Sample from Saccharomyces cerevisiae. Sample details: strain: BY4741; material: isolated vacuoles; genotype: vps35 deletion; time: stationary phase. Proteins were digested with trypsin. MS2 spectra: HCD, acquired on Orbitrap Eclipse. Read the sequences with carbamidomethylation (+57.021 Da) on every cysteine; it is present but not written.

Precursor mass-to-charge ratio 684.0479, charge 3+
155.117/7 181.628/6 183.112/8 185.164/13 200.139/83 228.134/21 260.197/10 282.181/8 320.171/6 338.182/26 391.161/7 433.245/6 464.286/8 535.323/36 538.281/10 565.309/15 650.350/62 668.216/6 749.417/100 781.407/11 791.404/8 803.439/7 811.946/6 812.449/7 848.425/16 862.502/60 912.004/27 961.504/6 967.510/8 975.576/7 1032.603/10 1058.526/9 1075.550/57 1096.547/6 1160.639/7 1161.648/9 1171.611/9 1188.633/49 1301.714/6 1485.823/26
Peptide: NISIHPLNEGLIVDAGFLK - 99%
Modifications: none | Molecular formula: C94H152N24O27 | Precursor mass error: -2.0 ppm | Backbone bonds with an ion: 12 of 18 | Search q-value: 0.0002 | Protein: Vacuolar protein 8 (VAC8, P39968) | Organism: Saccharomyces cerevisiae
Identified fragments:
mz,ion
260.197,y2
464.286,y4
535.323,y5
650.350,y6
749.417,y7
862.502,y8
975.576,y9
1032.603,y10
1161.648,y11
1485.823,y14
811.946,y15 2+
912.004,y17 2+
228.134,b2
565.309,b5
1075.550,b10
538.281,b10 2+
1188.633,b11
1301.714,b12
803.439,y15-NH3 2+
1058.526,b10-NH3
1171.611,b11-NH3
200.139,a2
1160.639,a11
320.171,internal-SIH-H2O
338.182,internal-SIH
391.161,internal-DAGF
812.449,y15 2+ 13C